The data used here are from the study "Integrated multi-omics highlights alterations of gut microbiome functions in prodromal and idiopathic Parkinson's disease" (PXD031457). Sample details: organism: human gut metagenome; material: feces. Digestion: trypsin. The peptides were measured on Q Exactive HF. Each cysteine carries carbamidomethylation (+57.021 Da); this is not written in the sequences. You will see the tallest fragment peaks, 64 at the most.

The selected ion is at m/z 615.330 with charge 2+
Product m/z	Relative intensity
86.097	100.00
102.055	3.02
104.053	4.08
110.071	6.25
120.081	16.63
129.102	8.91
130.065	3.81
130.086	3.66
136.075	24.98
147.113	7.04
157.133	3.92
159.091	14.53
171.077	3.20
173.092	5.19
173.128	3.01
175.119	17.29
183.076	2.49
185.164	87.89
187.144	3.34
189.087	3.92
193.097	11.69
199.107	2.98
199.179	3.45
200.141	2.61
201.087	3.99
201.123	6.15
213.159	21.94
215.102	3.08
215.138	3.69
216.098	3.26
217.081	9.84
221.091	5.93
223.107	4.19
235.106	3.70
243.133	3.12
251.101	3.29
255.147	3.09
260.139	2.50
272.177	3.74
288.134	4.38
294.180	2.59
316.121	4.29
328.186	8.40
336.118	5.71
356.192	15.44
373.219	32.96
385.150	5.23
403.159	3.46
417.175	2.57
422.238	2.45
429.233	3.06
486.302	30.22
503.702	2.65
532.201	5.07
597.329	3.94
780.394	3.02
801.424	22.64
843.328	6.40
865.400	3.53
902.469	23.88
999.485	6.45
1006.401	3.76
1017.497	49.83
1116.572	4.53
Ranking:
- LVDTWEIPTR | 99%
PTMs: none | Monoisotopic mass: 1228.6452 Da | Explained intensity: 73% | Backbone bonds with an ion: 7 of 9 | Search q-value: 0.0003 | Measured neutral mass: 1228.645 Da | Stretches of unproven order: W5-E6, P8-T9
Peak labels: imm L/I 86.097 | imm E 102.055 | imm W 159.091 | y1+ 175.119 | a2+ 185.164 | int DT-CO 189.087 | int PT 199.107 | b2+ 213.159 | int VD 215.102 | int EI-CO 215.138 | int DT 217.081 | int EI 243.133 | int TW-CO 260.139 | int TW 288.134 | b3+ 328.186 | y3-NH3+ 356.192 | y3+ 373.219 | int DTW-H2O 385.150 | int DTW 403.159 | int TWE 417.175 | b4+ 429.233 | y4+ 486.302 | int DTWE 532.201 | y5-H2O+ 597.329 | y6+ 801.424 | y7+ 902.469 | y8-H2O+ 999.485 | y8+ 1017.497 | y9+ 1116.572